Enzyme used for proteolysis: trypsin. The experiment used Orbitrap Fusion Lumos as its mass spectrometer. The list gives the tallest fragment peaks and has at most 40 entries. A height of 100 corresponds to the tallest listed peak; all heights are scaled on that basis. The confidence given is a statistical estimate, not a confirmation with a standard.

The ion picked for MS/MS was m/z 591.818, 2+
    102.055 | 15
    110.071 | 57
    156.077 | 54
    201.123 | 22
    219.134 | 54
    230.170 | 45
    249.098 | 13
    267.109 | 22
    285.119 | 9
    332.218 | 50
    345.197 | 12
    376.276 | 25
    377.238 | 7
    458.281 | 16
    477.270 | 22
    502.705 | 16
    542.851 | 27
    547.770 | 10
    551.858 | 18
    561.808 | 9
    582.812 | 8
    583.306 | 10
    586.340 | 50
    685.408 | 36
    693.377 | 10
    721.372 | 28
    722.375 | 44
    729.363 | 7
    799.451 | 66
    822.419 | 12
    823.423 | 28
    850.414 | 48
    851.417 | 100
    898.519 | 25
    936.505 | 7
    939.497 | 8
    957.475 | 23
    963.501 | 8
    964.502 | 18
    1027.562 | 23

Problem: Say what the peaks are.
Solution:
156.077	y1+
285.119	y2+
345.197	b1+
458.281	b2+
586.340	b3+
685.408	b4+
799.451	b5+
898.519	b6+
1027.562	b7+
267.109	y2-H2O+
582.812	precursor-H2O++
583.306	precursor-NH3++
102.055	imm. E
110.071	imm. H
230.170	intact tag

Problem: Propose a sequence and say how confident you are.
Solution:
  [TMT6plex]-DLQVNVEH [0.99]